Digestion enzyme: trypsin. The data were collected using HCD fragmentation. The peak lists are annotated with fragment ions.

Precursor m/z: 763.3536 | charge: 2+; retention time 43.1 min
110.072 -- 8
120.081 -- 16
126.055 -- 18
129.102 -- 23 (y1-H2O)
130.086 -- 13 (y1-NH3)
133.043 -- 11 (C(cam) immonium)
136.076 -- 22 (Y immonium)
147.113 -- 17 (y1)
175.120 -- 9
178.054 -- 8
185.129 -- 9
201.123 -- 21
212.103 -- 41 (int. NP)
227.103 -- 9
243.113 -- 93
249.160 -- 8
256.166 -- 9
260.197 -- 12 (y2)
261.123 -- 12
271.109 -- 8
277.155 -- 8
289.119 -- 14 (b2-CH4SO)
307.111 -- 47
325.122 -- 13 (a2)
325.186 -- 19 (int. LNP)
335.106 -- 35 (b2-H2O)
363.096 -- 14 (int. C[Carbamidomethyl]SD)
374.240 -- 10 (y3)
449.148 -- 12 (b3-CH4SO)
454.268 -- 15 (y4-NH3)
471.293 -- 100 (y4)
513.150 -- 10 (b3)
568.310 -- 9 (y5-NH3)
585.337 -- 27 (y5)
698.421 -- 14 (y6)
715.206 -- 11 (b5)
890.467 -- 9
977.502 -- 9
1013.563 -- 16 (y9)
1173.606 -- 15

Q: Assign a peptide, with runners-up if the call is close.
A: [Acetyl]-M[Oxidation]YC[Carbamidomethyl]SDLLNPNLK - 0.99

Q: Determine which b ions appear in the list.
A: b3 and b5.